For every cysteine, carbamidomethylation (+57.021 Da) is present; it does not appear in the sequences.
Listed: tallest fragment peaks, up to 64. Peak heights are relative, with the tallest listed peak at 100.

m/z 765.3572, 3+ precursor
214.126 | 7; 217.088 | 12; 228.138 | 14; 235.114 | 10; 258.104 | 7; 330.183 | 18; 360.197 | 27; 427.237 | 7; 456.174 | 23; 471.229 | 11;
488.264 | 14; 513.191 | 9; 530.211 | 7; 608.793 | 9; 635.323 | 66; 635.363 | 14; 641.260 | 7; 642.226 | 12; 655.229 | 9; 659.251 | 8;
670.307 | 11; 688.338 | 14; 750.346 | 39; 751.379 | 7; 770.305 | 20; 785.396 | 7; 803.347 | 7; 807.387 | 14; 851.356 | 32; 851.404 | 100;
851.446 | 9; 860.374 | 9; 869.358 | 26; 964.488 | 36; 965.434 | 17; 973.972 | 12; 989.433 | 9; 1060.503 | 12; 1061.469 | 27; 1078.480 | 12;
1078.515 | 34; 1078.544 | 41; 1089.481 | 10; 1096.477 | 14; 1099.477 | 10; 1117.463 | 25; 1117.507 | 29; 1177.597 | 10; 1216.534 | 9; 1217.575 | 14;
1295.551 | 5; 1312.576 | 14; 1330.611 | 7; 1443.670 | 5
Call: FSLPDQDGEQVNLTDFQGQR - 99%
Modifications: none
Elemental formula: C98H148N28O36
Monoisotopic mass: 2293.0611 Da
Mass error: -4.9 ppm
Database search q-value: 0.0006
Protein match: Putative peroxiredoxin bcp (bcp, P0AE54)
Protein positions: 13-32
Observed mass: 2293.050 Da
Peak assignments:
| m/z | ion |
|---|---|
| 330.183 | b3-H2O |
| 360.197 | y3 |
| 427.237 | b4-H2O |
| 456.174 | int(PDQD) |
| 471.229 | y4-NH3 |
| 488.264 | y4 |
| 513.191 | int(PDQDG) |
| 635.323 | y5 |
| 670.307 | b6-H2O |
| 688.338 | b6 |
| 750.346 | y6 |
| 803.347 | b7 |
| 851.404 | y7 |
| 860.374 | b8 |
| 964.488 | y8 |
| 965.434 | y17-NH3++ |
| 989.433 | b9 |
| 1060.503 | y9-H2O |
| 1078.515 | y9 |
| 1089.481 | a10 |
| 1099.477 | b10-H2O |
| 1117.463 | b10 |
| 1177.597 | y10 |
| 1216.534 | b11 |
| 1312.576 | b12-H2O |
| 1330.611 | b12 |
| 1443.670 | b13 |

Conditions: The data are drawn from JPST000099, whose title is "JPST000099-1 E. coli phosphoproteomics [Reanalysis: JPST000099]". This one is from Escherichia coli. Sample details: extract: phosphopeptide enrichment. Proteins were digested with trypsin. Note that the instrument was TripleTOF 5600.